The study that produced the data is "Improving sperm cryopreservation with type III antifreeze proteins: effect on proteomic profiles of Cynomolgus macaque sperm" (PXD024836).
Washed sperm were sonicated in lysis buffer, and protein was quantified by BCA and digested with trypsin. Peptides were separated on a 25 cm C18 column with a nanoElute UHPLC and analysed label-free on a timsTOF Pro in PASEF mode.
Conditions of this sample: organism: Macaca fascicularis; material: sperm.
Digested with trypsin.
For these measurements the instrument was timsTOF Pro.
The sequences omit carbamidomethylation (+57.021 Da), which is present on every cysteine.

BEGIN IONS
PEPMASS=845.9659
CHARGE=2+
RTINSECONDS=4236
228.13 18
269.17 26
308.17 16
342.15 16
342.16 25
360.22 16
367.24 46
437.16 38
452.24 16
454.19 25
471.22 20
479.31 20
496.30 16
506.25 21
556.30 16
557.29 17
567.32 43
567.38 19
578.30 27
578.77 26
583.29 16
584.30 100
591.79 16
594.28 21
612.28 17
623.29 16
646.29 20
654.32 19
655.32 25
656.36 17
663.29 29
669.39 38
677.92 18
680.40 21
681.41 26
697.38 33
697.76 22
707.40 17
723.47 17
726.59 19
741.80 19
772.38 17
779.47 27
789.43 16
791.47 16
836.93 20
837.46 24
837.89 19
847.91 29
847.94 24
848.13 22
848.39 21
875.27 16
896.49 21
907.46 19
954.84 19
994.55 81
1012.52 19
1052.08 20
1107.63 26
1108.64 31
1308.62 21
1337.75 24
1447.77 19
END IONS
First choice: LNQDIISQVLLLHGQ, probability 0.99
Calculated monoisotopic mass: 1689.9414 Da; Cleavages seen: 8 of 14; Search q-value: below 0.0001; Measured neutral mass: 1689.917 Da; Order taken from the database: Q3-D4, S7-Q8, L11-Q15
Explained peaks: 584.30 is b5; 994.55 is y9; 567.32 is y5; 669.39 is a6; 697.38 is b6; 1108.64 is y10 13C; 779.47 is y7; 1107.63 is y10; 454.19 is b4-NH3; 837.46 is p-NH3++; 680.40 is y6; 471.22 is b4; 228.13 is b2; 789.43 is y14++; 308.17 is internal LHG